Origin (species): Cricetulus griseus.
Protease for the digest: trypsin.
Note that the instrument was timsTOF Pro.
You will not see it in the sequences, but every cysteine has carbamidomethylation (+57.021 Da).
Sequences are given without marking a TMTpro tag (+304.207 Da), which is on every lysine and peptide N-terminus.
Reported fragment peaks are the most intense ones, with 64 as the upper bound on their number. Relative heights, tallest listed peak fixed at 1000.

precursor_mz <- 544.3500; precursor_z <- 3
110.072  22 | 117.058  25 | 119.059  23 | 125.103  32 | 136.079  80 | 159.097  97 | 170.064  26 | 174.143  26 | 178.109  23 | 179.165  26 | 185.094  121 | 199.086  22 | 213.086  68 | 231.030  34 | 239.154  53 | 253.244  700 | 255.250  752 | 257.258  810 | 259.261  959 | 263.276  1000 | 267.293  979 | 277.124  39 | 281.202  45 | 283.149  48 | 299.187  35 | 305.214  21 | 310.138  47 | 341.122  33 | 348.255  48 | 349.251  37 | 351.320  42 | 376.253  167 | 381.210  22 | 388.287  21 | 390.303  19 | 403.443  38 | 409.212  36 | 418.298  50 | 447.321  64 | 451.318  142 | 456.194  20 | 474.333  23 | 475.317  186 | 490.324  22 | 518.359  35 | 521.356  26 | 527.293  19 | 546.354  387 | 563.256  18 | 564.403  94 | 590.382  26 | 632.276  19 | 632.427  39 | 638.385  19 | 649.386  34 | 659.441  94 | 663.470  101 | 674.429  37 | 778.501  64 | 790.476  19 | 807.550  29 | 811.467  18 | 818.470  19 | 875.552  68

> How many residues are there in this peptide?
10 residues in total.

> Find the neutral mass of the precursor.
Subtract 1.00728 from the m/z and multiply the result by 3: 1630.028 Da.

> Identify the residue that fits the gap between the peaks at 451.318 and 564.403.
They sit 113.085 apart, and that matches leucine or isoleucine (L/I) (residue mass 113.084).

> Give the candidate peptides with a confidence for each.
AVAIPPDVLK 0.99

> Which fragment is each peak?
* 305.214 = cleaved tag
* 348.255 = a1
* 376.253 = b1
* 447.321 = a2
* 451.318 = y1
* 475.317 = b2
* 518.359 = a3
* 546.354 = b3
* 564.403 = y2
* 659.441 = b4
* 663.470 = y3
* 778.501 = y4
* 875.552 = y5

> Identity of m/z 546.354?
m/z 546.354 corresponds to b3, i.e. the first 3 residues (AVA), charge 1+.

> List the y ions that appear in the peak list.
y1, y2, y3, y4 and y5.